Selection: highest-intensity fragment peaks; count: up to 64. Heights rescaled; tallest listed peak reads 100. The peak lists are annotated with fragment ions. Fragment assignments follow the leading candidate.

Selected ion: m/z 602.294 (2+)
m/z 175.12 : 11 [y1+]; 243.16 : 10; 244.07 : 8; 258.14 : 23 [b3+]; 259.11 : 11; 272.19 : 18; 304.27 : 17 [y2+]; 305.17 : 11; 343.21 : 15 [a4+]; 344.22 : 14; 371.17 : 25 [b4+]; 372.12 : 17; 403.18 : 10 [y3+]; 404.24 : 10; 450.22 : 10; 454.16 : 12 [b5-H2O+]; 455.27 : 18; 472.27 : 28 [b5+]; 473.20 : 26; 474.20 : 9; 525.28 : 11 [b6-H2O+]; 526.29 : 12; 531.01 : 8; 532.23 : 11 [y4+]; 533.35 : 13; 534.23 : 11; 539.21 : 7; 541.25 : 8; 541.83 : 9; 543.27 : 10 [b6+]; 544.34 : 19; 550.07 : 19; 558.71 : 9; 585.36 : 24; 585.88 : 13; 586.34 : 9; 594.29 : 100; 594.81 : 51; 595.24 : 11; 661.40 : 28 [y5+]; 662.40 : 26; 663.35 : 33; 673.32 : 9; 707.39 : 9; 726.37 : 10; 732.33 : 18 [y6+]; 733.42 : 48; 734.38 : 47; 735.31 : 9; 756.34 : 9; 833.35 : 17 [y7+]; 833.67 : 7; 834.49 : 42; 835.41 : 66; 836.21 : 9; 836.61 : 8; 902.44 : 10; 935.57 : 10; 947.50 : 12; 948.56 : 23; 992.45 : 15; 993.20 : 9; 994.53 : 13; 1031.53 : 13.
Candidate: AGELTAEEVER
Certainty: 0.99
Elemental formula: C49H82N14O21
Matched intensity: 20%
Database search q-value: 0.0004
Protein: 40S ribosomal protein S18 (AB1Y20_019930, A0AB34JVX1)
Location: 57-67
Organism: Prymnesium parvum
Neutral mass: 1202.573 Da
Residues whose order the peaks leave open: A1-E3

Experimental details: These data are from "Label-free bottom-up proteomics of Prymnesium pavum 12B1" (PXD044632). Source organism: Prymnesium parvum. The digest was prepared with trypsin. The fragmentation method was CID, and the measurements were made on Orbitrap Fusion. Fragment tolerance: 0.5 m/z.